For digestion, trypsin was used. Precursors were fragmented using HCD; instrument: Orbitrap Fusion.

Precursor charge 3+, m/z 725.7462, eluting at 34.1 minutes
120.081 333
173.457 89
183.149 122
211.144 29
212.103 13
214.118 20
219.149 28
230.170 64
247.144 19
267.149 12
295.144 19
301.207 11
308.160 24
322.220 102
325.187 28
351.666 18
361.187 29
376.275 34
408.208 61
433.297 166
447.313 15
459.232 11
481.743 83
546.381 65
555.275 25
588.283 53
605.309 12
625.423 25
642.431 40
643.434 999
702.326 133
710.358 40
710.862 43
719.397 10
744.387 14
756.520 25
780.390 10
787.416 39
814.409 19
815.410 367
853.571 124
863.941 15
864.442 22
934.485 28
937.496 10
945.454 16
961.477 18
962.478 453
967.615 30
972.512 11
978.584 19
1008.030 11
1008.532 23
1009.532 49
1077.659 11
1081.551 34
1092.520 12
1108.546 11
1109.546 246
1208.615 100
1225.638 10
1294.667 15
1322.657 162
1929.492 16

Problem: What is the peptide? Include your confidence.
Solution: (+229.16)-ENDNLFFVNPIPLGK(+229.16)
Assignment confidence: 99%

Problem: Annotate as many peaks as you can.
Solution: imm(F) 120.08 | internal-PI-CO 183.15 | internal-PI 211.14 | internal-NP 212.10 | internal-VN 214.12 | internal-FV-CO 219.15 | whole tag 230.17 | internal-FV 247.14 | internal-FF-CO 267.15 | internal-FF 295.14 | y4²⁺ 322.22 | internal-NPI 325.19 | internal-FVN 361.19 | y1 376.28 | y2 433.30 | y3 546.38 | b3 588.28 | y4-H2O 625.42 | y4 643.43 | b4 702.33 | y5 756.52 | a5 787.42 | b5 815.41 | y6 853.57 | a6 934.49 | b6-NH3 945.45 | b6 962.48 | y7 967.62 | a7 1081.55 | b7-NH3 1092.52 | b7 1109.55 | b8 1208.62 | a9 1294.67 | b9 1322.66

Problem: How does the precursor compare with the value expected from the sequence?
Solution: Calculated m/z 725.7453 implies an error of +1.2 ppm.